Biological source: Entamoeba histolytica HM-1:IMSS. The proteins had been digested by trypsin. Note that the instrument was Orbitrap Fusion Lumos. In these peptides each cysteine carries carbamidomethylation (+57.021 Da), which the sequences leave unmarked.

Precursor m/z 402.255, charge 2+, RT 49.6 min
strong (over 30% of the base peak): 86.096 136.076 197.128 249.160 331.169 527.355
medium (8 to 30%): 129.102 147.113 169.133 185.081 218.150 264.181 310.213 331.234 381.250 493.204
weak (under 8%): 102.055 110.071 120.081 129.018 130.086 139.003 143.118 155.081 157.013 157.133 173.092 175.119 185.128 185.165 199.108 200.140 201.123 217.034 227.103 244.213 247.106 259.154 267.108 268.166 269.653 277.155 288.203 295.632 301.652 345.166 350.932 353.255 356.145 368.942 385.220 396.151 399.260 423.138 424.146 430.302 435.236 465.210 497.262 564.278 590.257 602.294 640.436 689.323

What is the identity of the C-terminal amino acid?
The residue is lysine (K).

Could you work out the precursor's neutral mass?
The neutral mass is 802.495 Da, from (m/z − 1.00728) × 2.

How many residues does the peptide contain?
Number of residues: 7.

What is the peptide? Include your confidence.
YLPVIAK 99%

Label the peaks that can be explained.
{"147.113": "y1", "218.150": "y2", "331.234": "y3", "430.302": "y4", "527.355": "y5", "264.181": "y5++", "640.436": "y6", "277.155": "b2", "129.102": "y1-H2O", "130.086": "y1-NH3", "200.140": "y2-H2O", "201.123": "y2-NH3", "249.160": "a2", "157.133": "IA-CO internal", "169.133": "PV-CO internal", "185.128": "IA internal", "197.128": "PV internal", "310.213": "LPV internal", "381.250": "PVIA internal", "86.096": "imm(L/I)", "136.076": "imm(Y)"}